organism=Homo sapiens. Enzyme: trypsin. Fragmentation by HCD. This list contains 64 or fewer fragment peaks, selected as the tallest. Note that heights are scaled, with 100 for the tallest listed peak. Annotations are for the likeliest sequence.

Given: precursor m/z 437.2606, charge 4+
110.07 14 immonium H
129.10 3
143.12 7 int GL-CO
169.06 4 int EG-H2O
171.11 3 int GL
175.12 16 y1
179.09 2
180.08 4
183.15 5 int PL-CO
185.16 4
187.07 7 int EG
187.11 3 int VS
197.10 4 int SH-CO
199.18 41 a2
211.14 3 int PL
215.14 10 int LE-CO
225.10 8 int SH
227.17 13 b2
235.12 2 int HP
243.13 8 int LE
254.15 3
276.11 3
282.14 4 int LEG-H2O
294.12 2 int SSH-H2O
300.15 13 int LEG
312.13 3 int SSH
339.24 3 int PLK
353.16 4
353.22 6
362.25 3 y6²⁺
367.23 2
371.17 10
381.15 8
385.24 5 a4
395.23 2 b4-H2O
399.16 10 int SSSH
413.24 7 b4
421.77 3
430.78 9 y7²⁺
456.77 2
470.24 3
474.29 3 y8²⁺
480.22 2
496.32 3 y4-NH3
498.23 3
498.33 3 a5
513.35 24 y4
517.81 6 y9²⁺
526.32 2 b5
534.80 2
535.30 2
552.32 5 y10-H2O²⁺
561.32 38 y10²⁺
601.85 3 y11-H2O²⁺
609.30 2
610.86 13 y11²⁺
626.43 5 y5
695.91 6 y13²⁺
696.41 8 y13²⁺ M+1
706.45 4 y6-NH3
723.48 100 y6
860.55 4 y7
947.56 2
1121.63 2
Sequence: ILEGLVSSSHPLPLKR [0.99]
Modifications: none; Elemental formula: C79H136N22O22; Precursor mass error: -3.8 ppm; Share of listed intensity explained: 86%; Residues the ladder does not order: P13-K15